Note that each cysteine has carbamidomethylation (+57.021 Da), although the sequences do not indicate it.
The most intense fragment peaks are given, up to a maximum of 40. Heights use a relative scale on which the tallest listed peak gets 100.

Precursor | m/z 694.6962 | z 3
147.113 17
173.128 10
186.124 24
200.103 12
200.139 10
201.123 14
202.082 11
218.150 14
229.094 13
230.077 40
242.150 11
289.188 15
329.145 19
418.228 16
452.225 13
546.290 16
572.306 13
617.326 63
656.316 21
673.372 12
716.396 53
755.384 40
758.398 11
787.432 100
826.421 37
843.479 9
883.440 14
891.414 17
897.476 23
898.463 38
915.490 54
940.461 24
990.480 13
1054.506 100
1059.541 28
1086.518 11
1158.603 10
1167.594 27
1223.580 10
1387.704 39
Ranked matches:
1) GGTVHGFVAGGNIQAVAQEAAK - 99%
Modified residues: none
Share of listed intensity explained: 75%
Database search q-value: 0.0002
Precursor neutral mass: 2081.067 Da
What each peak is: y1 (147.11), int QA (200.10), y2-H2O (200.14), y2-NH3 (201.12), y2 (218.15), int GGN (229.09), int IQ (242.15), y3 (289.19), int AQE (329.15), y4 (418.23), b5 (452.23), y5 (546.29), y6 (617.33), b7 (656.32), y7 (716.40), b8 (755.38), y8 (787.43), b9 (826.42), b10 (883.44), y9-H2O (897.48), y9-NH3 (898.46), y9 (915.49), b11 (940.46), b12 (1054.51), b13 (1167.59)

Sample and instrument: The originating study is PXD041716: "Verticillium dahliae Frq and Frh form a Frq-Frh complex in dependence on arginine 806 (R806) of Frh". The sample was taken from Verticillium dahliae JR2. The sample: strain: JR2; material: mycelium; medium: simulated xylem medium; time: 2 days; extract: GFP pull-down eluate. Protein cleavage by trypsin. For these measurements the instrument was Q Exactive HF. Fragment m/z values are singly charged equivalents where a charge could be assigned, and as recorded otherwise.